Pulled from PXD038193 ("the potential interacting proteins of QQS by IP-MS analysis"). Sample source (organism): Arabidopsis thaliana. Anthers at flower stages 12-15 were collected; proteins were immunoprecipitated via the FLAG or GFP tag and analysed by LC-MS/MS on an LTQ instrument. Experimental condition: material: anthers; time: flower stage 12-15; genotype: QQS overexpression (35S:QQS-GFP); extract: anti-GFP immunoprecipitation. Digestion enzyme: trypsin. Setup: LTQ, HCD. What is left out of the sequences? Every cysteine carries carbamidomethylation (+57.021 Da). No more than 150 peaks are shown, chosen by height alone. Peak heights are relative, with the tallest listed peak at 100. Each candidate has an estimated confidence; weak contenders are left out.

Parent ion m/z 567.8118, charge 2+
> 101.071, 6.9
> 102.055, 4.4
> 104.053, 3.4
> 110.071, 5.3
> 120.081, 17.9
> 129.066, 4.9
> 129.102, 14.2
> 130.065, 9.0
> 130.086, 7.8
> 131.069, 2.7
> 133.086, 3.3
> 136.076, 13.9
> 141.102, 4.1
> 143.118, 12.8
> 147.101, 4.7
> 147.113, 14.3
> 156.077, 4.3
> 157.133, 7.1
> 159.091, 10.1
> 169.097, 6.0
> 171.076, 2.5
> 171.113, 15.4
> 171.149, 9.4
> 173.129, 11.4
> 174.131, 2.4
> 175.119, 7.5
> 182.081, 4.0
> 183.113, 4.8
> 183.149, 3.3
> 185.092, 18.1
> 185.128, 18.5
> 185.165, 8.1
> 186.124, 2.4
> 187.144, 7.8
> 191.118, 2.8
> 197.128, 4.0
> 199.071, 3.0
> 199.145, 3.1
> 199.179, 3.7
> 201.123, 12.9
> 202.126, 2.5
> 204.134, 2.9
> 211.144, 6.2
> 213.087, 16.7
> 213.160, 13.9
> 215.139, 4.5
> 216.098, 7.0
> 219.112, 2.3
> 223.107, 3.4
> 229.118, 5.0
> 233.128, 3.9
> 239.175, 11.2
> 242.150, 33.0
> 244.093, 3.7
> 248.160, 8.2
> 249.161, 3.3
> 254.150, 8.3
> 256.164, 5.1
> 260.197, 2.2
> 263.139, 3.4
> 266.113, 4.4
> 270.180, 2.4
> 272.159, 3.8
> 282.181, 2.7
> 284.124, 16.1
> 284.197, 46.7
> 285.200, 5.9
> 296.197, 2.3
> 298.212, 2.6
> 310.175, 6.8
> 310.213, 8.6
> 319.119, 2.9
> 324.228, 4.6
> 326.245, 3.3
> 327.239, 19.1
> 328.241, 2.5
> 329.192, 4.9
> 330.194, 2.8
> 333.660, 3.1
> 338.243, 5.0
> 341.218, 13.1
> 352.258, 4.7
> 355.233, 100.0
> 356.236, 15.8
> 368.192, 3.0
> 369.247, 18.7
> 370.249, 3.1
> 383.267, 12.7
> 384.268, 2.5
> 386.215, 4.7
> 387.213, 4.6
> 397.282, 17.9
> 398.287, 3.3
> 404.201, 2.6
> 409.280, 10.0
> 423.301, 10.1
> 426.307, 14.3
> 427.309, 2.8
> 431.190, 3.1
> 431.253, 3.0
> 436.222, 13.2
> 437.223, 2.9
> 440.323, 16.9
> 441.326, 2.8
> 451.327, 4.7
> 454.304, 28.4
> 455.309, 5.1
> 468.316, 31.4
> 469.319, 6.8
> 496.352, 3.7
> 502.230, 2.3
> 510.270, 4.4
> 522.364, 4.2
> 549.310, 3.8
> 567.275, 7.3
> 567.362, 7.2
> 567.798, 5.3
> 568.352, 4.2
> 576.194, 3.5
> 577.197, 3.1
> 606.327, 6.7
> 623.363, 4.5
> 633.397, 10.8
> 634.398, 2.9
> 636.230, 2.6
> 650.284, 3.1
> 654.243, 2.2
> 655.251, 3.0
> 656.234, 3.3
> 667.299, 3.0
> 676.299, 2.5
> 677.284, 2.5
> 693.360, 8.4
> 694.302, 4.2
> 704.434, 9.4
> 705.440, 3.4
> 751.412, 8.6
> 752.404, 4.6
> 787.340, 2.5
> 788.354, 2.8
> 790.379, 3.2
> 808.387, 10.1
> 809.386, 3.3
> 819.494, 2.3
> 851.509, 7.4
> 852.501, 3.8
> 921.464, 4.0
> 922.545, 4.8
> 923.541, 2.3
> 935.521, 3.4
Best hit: DPAFAPLLYK
Match confidence: 85%
Other candidates: none close
Modified residues: none; Elemental formula: C56H83N11O14; Calculated mass: 1133.6121 Da; Error: -2.7 ppm; Bonds covered: 6 of 9; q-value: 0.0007; Measured neutral mass: 1133.609 Da
Ion assignments: immonium F 120.08 | y1-H2O+ 129.10 | y1-NH3+ 130.09 | immonium Y 136.08 | y1+ 147.11 | a2+ 185.09 | b2+ 213.09 | b3-H2O+ 266.11 | b3+ 284.12 | y2+ 310.18 | b4+ 431.19 | b5+ 502.23 | y5+ 633.40 | y5+ isotope 634.40 | y6+ 704.43 | y6+ isotope 705.44 | y7+ 851.51 | y8+ 922.55 | y8+ isotope 923.54